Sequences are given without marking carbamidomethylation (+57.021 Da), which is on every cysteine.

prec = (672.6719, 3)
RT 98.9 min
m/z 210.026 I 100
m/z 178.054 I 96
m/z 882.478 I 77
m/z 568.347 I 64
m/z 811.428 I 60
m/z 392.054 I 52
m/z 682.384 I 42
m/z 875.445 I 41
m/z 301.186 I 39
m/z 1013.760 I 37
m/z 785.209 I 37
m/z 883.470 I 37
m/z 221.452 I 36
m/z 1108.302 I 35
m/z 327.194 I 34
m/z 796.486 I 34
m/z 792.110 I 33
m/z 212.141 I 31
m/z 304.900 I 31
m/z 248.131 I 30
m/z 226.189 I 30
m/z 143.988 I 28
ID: KVQWFDACVAENPAVGPK (0.90)
Mods: only the fixed ones
Formula: C91H138N24O26S
Monoisotopic mass: 2014.9935 Da
Cleavages seen: 6 of 17
Source protein: Uncharacterized protein (CHLRE_13g581600v5, A8HTX7)
Measured neutral mass: 2014.994 Da
Stretches of unproven order: K1-A7, C8-V9, P13-V15, G16-K18
Peaks accounted for: y3 301.186, y6 568.347, y7 682.384, y8 811.428, b7 875.445, y9 882.478

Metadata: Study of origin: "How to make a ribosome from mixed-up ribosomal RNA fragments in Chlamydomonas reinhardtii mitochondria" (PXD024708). Organism of origin: Chlamydomonas reinhardtii. The study characterises the mitochondrial ribosome of the green alga Chlamydomonas reinhardtii by biochemistry, cryo-EM, cryo-ET and amiRNA knockdowns. Mitoribosomes were isolated from purified mitochondria by sucrose density gradients, and gradient fractions were analysed by nanoLC-MS/MS to identify their protein composition. Only one run is deposited here. Protein digestion was performed with trypsin. The measurements were made on Q Exactive.